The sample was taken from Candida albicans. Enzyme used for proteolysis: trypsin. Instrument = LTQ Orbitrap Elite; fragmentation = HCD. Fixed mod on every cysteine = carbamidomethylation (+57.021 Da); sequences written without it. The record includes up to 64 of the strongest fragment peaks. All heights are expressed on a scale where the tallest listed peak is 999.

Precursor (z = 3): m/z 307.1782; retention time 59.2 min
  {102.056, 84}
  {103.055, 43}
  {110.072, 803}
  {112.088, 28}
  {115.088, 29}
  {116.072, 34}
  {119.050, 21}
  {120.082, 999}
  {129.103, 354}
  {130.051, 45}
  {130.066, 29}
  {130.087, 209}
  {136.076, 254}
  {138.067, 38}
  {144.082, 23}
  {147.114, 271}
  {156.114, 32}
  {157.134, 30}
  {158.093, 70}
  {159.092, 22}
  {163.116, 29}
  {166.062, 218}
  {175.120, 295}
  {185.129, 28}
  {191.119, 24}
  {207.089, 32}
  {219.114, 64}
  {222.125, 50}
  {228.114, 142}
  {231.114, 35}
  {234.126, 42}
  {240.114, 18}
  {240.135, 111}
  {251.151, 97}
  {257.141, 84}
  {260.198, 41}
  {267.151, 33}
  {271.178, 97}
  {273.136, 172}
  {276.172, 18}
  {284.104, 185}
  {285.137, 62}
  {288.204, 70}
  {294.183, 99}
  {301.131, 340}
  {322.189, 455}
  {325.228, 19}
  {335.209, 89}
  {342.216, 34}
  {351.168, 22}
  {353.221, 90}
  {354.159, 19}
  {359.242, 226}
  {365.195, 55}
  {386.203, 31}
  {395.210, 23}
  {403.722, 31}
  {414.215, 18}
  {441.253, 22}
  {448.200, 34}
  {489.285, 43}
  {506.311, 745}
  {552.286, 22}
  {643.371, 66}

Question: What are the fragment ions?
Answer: 175.120 (y1), 288.204 (y2), 359.242 (y3), 506.311 (y4), 643.371 (y5), 322.189 (y5++), 403.722 (y6++), 414.215 (b3), 158.093 (y1-NH3), 271.178 (y2-NH3), 342.216 (y3-NH3), 489.285 (y4-NH3), 395.210 (y6-NH3++), 157.134 (int AL-CO), 185.129 (int AL), 191.119 (int FA-CO), 219.114 (int FA), 257.141 (int HF-CO), 273.136 (int YH-CO), 285.137 (int HF), 301.131 (int YH), 448.200 (int YHF), 110.072 (Imm-H), 112.088 (Imm-R-NH3), 120.082 (Imm-F), 136.076 (Imm-Y)

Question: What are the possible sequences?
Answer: LYHFALR (99%)

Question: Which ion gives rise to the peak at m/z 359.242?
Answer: m/z 359.242 is labelled y3, which refers to the last 3 residues (ALR), charge 1+.

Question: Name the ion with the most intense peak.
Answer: The peak at m/z 120.082 is the ion Imm-F, which here means the immonium ion of phenylalanine.

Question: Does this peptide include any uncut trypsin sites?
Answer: There are none.

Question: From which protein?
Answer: Carboxymuconolactone decarboxylase-like domain-containing protein (CAALFM_C111890WA, Q5A3J2), residues 43 to 49.